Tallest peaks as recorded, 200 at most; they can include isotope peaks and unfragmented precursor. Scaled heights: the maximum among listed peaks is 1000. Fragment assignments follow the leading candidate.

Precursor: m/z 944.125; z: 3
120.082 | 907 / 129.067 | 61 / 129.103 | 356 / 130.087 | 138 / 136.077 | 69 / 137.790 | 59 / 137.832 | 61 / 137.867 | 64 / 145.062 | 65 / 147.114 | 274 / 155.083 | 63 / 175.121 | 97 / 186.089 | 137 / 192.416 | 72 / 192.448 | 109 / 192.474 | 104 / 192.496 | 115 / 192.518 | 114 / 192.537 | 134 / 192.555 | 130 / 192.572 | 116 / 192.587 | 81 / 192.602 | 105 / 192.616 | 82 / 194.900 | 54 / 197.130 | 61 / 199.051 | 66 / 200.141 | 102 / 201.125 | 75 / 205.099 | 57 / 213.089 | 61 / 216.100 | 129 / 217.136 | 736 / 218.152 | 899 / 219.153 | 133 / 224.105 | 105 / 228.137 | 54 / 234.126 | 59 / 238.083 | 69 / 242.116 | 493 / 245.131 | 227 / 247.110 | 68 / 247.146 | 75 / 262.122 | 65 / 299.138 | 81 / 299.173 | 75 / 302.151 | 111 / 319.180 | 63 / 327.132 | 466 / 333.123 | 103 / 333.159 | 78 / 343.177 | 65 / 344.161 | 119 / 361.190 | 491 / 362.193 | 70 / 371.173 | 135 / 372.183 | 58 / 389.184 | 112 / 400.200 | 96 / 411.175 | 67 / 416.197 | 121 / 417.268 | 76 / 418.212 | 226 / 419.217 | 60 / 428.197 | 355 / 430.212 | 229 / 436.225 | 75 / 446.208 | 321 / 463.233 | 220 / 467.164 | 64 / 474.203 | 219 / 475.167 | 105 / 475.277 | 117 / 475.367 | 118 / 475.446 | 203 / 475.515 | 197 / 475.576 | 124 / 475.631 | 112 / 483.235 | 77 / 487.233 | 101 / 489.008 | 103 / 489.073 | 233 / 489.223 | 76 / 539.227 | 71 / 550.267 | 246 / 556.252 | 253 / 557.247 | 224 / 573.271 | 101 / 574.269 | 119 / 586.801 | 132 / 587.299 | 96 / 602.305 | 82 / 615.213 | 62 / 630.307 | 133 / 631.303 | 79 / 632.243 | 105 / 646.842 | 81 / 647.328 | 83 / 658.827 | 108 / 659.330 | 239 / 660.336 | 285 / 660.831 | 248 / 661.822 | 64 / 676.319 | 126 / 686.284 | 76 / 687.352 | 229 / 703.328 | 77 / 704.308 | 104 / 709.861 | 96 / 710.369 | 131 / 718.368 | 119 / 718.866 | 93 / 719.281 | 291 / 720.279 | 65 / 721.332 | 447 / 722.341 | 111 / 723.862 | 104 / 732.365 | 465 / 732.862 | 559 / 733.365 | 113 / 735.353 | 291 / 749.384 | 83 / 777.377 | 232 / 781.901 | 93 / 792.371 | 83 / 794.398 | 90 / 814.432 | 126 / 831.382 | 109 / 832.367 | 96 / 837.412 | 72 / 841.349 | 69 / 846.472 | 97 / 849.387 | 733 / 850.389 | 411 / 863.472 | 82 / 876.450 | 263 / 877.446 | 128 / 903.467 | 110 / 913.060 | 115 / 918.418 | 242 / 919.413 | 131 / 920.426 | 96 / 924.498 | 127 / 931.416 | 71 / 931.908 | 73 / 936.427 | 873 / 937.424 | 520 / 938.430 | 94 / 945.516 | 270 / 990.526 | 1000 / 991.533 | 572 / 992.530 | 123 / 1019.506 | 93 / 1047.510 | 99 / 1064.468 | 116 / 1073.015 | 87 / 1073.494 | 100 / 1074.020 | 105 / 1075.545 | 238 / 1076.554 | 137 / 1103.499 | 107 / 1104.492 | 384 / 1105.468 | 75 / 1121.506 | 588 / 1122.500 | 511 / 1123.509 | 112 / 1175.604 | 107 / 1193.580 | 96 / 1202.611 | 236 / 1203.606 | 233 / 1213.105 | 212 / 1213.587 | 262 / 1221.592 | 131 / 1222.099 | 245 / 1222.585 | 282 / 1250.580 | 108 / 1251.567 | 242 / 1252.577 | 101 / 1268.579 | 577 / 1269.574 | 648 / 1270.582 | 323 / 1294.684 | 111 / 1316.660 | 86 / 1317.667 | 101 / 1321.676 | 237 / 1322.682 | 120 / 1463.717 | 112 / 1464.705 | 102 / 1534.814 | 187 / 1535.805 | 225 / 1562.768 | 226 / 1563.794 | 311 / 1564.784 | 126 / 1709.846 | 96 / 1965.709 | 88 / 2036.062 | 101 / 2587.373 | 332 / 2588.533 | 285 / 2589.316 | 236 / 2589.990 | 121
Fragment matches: y1 +K at 147.114, y2 +A at 218.152, y3 +W(diox) at 436.225, y4 +N at 550.267, y6 +GN at 721.332, y7 +A at 792.371, y8 +G at 849.387, y9 +S at 936.427, y11 +GQ at 1121.506, y12 +F at 1268.579, y22++ at 1221.592, b2 +SG at 145.062, b3 +P at 242.116, b4 +F at 389.184, b5 +G at 446.208, b6 +Q at 574.269, b7 +I at 687.352, b9 +FR at 990.526, b11 +PD at 1202.611, b12 +N at 1316.660, b12++ at 658.827, b13 +F at 1463.717, b13++ at 732.365, b14 +V at 1562.768, b14++ at 781.901, b15 +F at 1709.846, y1-H2O at 129.103, y1-NH3 at 130.087, y2-H2O at 200.141, y2-NH3 at 201.125, y3-H2O at 418.212, y6-NH3 at 704.308, y8-NH3 at 832.367, y9-H2O at 918.418, y11-H2O at 1103.499, y11-NH3 at 1104.492, y12-H2O at 1250.580, y12-NH3 at 1251.567, b3-H2O at 224.105, b4-H2O at 371.173, b5-H2O at 428.197, b6-H2O at 556.252, b6-NH3 at 557.247, a4 at 361.190, int GA at 129.067, int GP at 155.083, int GQ at 186.089, int FG at 205.099, int PD at 213.089, int QS at 216.100, int PF-CO at 217.136, int FV-CO at 219.153, int NF-CO at 234.126, int PF at 245.131, int FV at 247.146, int NF at 262.122, int GQI at 299.173, int GPF at 302.151, int PDN at 327.132, int NW(diox) at 333.123, int FGQ at 333.159, int QSGA at 344.161, int IFR at 417.268, int PFGQ at 430.212, int PDNF at 474.203, int RPDN at 483.235, int PDNFV at 573.271, Imm-F at 120.082, a4 isotope at 362.193, y3-H2O isotope at 419.217, y6 isotope at 722.341, b13++ isotope at 732.862, b13++ 2nd isotope at 733.365, y8 isotope at 850.389, y9 isotope at 937.424, y9 2nd isotope at 938.430, b9 isotope at 991.533, b9 2nd isotope at 992.530, y11 isotope at 1122.500, y11 2nd isotope at 1123.509, b11 isotope at 1203.606, y22++ isotope at 1222.099, y12-NH3 isotope at 1252.577, y12 isotope at 1269.574, y12 2nd isotope at 1270.582, b12 isotope at 1317.667
Best candidate: SGPFGQIFRPDNFVFGQSGAGNNW(diox)AK
Reliability: good
Theoretical neutral mass: 2829.3259 Da
Precursor neutral mass: 2829.353 Da
Order taken from the database: S1-G2, F8-R9, P10-D11, G16-Q17, G21-N22

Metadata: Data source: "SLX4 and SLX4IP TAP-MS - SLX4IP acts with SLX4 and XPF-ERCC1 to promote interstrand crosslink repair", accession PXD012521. The sample originates from Homo sapiens. Conditions of this sample: strain: HEK293T; material: cells; genotype: stable expression of C-terminal SFB-tagged SLX4IP; treatment: untreated; extract: tandem affinity purification (streptavidin and S-protein beads). Proteolysis was carried out with trypsin. Peptides were fragmented with HCD and the spectra were recorded on Q Exactive.